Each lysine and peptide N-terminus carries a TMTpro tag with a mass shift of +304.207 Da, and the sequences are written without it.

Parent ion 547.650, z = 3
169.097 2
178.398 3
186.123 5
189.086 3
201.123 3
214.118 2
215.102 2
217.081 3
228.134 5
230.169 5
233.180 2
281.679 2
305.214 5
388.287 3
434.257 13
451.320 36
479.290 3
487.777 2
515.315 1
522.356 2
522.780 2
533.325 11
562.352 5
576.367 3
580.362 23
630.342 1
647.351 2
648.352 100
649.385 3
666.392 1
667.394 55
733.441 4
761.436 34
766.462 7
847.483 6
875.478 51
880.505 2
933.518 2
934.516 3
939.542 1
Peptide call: EVDINVSEK 0.99
Molecular formula: C59[13C]14H123N13[15N]4O24
Monoisotopic mass: 1639.9278 Da
Explained intensity: 91%
Cleavages seen: 8 of 8
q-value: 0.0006
Species: Saccharomyces cerevisiae
Assignments: 451.32 is y_1, 580.36 is y_2, 667.39 is y_3, 766.46 is y_4, 880.51 is y_5, 434.26 is b_1, 533.33 is b_2, 648.35 is b_3, 761.44 is b_4, 875.48 is b_5, 562.35 is y_2-H2O, 281.68 is y_2-H2O++, 649.39 is y_3-H2O, 515.32 is b_2-H2O, 630.34 is b_3-H2O, 733.44 is a_4, 847.48 is a_5, 186.12 is internal NV-CO, 189.09 is internal SE-CO, 214.12 is internal NV, 215.10 is internal VD, 217.08 is internal SE, 228.13 is internal IN, 305.21 is cleaved tag

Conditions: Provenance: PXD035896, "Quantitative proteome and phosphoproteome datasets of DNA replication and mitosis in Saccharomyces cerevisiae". The sample was prepared from Saccharomyces cerevisiae. Digestion was done with trypsin. Fragmentation | HCD.